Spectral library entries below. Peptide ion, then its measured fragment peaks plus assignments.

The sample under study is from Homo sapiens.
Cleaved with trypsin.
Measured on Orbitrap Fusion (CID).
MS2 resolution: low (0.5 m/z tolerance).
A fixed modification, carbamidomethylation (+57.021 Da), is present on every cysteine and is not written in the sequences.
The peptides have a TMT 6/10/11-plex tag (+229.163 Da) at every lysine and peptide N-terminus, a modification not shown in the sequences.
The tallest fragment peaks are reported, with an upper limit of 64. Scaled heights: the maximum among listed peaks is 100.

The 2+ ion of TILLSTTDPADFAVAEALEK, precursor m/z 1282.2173
443.09,8
477.58,20
557.30,14 b3
633.33,8
670.52,20 b4
689.60,14 y4
733.19,9
757.58,17 b5
818.39,8 y5
840.49,11 b6-H2O
858.52,8 b6
889.37,14
890.43,12
891.86,11
928.74,8
952.51,19
959.54,11 b7
988.53,13 y7
1017.70,7
1067.15,8
1074.57,100 b8
1075.74,47 b8 iso1
1135.88,8
1198.28,8
1206.75,22 y9
1207.70,14 y9 iso1
1227.07,10
1251.03,12
1260.84,27
1262.58,12
1267.46,7
1286.27,7
1297.59,8
1340.59,18
1341.75,8
1342.82,12
1345.71,7
1357.76,23 b11
1402.11,9
1407.58,20
1408.47,10
1409.20,10
1442.68,8
1465.93,19
1486.96,12
1489.85,71 y12
1490.81,68 y12 iso1
1491.73,8
1493.33,10
1499.11,11
1514.74,23
1515.95,15
1565.89,19
1579.22,15
1601.44,15
1605.01,9 y13
1652.16,7
1706.94,19
1722.80,11
1723.62,8
1807.67,15
1814.74,8
1894.11,11 y16
1894.98,26
Match confidence: 0.99

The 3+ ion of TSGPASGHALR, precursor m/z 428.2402
175.15,9 y1
230.10,7
247.10,6
248.77,14 y4^2
263.33,5
277.36,11 y5^2
286.56,8
288.23,7 y2
298.82,8
320.76,19 y6^2
330.21,6
343.15,5
359.23,16 y3
364.72,8
371.00,6
375.90,16
381.33,5
384.47,4
385.32,4
388.00,7
392.97,9
394.87,10
396.03,6
399.37,6
401.60,6
402.52,6
403.57,4
404.67,7
405.78,4
406.81,11
407.60,35
408.73,6
410.11,12
411.11,13
411.97,7
412.81,23
413.74,6
414.70,6
416.79,58
417.74,14
418.94,24
419.76,12
421.24,6
422.36,100 p-H2O^3
448.67,8
462.95,8 b8^2
474.22,6
475.27,33 b3
476.44,10 b3 iso1
477.79,4
496.27,12 y4
497.46,4 y4 iso1
498.25,5 b9^2
515.28,7
519.75,6
553.30,13 y5
554.65,10
563.79,7
640.36,14 y6
641.48,6 y6 iso1
643.36,11 b5
659.46,5
730.31,4 b6
787.51,4 b7
Match confidence: 0.99

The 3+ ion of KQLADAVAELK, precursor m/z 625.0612
230.19,5
344.41,2
358.12,5
376.27,21 y1
377.13,4 y1 iso1
400.91,5
414.74,9 b3^2
436.64,3
450.33,10 b4^2
459.08,5
489.31,22 y2
490.29,4 y2 iso1
507.86,92 b5^2
508.55,20
529.41,2
532.72,3
543.26,43 b6^2
543.90,18
570.60,2
572.21,2
576.33,3
579.09,8
593.02,100 b7^2
593.99,9
595.35,2
600.41,2 y3-H2O
604.38,4
607.03,3
608.96,2
610.47,2
612.04,9
613.23,3
614.17,4
616.41,5
617.16,2
618.41,15 y3
619.26,15
628.60,3 b8^2
663.47,2
671.46,2 y4-H2O
679.45,2
685.21,2
688.45,3
689.49,39 y4
690.46,7 y4 iso1
692.82,26 b9^2
693.46,14
736.48,2
749.36,7 b10^2
749.96,6
750.85,3
788.47,9 y5
789.52,3 y5 iso1
822.54,2
836.27,2
849.51,2
858.28,29
859.36,41 y6
860.47,15 y6 iso1
861.51,3
974.67,3 y7
1045.54,3 y8
1085.55,2 b6
1184.71,2 b7
Match confidence: 0.99

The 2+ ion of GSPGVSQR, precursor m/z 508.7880
175.10,22 y1
176.14,8
230.13,20
247.13,8
248.25,9
274.17,15
287.13,8 b1
338.04,8
346.26,11 a2
356.15,12 b2-H2O
373.23,14 y3-NH3
374.22,30 b2
390.22,10 y3
403.35,9
404.33,8
444.41,9
445.34,9
455.50,11
459.42,9
460.68,8
463.25,10
464.21,8
468.45,8
473.45,12
474.88,11
475.53,9
476.49,30
477.45,24
478.39,13
479.25,10
482.22,33
484.70,13
486.04,18
487.00,37
488.04,42
489.32,19 y4
490.36,64
491.37,100
493.52,26
494.36,26
495.48,8
496.68,26
498.34,15
499.67,97 p-H2O^2
500.35,76
502.82,26
528.35,18 b4
599.38,23
627.38,46 b5
628.39,11 b5 iso1
643.42,26 y6
644.43,8 y6 iso1
714.42,15 b6
730.40,8 y7
742.37,13
743.54,9
787.43,10
842.42,24 b7
843.48,12 b7 iso1
858.49,24
859.51,34
860.50,22
861.46,33
862.45,10
Match confidence: 0.95

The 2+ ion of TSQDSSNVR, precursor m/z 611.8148
175.02,3 y1
230.12,7
274.15,2 y2
303.24,3 a1
331.25,8 b1
374.88,3
393.39,4
409.30,3
418.25,3 b2
438.44,4
457.39,3
466.41,2
490.37,2
514.17,2
524.91,3
531.82,2
544.26,4 y5-H2O
545.35,4
546.26,10 b3
547.22,5 b3 iso1
559.38,4
562.33,100 y5
563.31,29 y5 iso1
564.18,4
565.35,3
576.36,3
578.23,4
579.50,9
580.39,38
582.07,4
589.48,10
590.36,14
591.55,5
592.30,4
593.36,17
594.27,23
595.45,3
596.46,3
597.47,3
600.17,3
602.68,32 p-H2O^2
603.36,24
617.34,3
643.26,2 b4-H2O
660.41,5
661.33,93 b4
662.33,18 b4 iso1
677.37,6 y6
748.37,4 b5
805.34,3 y7
892.48,8 y8
893.35,3 y8 iso1
949.43,13 b7
950.41,5 b7 iso1
993.45,6
1030.49,2 b8-H2O
1047.51,2
1048.50,10 b8
1049.46,3 b8 iso1
1064.49,7
1065.44,13
1066.49,7
1067.48,4
1068.61,4
Match confidence: 0.99

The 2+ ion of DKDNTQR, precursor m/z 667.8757
230.17,8
273.12,3
344.22,3
345.23,13 b1
409.24,4
429.03,5
430.11,6
473.28,7
487.15,5
495.90,100 y6^2
501.31,9 y4-NH3
502.69,9
516.92,3
518.29,84 y4
519.31,15 y4 iso1
553.45,5
560.26,3
567.05,4
580.66,15
581.52,7
589.10,17
589.95,20
590.70,7
601.67,3
603.18,3
604.24,6
613.54,4
614.49,3
615.25,3 y5-H2O
616.52,4
629.18,8
632.44,3
633.10,3
634.39,6
635.35,10
636.55,9
637.94,47
638.66,8
641.60,4
644.06,4
646.07,15
646.93,4
649.48,17
650.50,34
651.42,9
652.22,3
659.04,87 p-H2O^2
659.94,14
702.48,3 b2
816.48,8
817.50,77 b3
818.47,22 b3 iso1
834.48,3
931.55,4 b4
990.51,10 y6
991.48,4 y6 iso1
1159.63,4
1160.62,12 b6
1161.65,5 b6 iso1
1176.66,19
1177.62,23
1178.65,12
1179.58,9
1180.58,4
Match confidence: 0.99